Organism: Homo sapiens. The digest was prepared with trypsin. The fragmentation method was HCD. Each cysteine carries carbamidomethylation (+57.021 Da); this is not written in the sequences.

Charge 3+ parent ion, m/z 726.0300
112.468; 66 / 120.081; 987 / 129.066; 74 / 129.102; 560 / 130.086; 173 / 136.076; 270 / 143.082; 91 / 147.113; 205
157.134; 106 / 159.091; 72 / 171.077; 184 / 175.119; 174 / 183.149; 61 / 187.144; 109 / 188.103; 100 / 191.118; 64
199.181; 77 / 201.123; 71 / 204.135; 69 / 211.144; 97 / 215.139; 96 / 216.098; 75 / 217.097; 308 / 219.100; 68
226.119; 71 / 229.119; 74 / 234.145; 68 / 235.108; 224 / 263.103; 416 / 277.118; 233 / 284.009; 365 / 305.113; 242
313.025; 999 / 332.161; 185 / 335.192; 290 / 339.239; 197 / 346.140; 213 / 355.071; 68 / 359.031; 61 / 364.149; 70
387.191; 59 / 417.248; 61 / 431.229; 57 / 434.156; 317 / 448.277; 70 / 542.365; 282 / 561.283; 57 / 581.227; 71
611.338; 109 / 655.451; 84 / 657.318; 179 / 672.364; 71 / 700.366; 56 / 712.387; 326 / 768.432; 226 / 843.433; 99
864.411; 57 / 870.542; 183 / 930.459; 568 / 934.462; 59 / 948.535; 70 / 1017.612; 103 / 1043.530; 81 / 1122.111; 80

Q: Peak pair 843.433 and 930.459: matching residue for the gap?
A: A residue mass of 87.032, that of serine (S), matches the observed gap of 87.026.

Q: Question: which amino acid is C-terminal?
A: Lysine (K)

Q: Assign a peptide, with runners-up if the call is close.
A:
#1 FDTIDDKVGAAISMTYITSK [0.90]

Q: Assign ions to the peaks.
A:
120.081 → imm. F
930.459 → y8
129.102 → y1-H2O
263.103 → b2
712.387 → y6
335.192 → y3
136.076 → imm. Y
235.108 → a2
346.140 → b3-H2O
147.113 → y1
332.161 → int ISM
130.086 → y1-NH3
611.338 → y5
843.433 → y7
448.277 → y4
364.149 → b3
234.145 → y2
934.462 → b8

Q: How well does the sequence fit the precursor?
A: With a calculated m/z of 726.0329, the error comes to -4.0 ppm.

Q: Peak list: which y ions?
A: y1, y2, y3, y4, y5, y6, y7 and y8.

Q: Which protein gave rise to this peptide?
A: Signal recognition particle receptor subunit alpha (SRPRA, P08240), residues 590 to 609.

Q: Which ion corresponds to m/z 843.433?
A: m/z 843.433: y7, the last 7 residues (MTYITSK), charge 1+.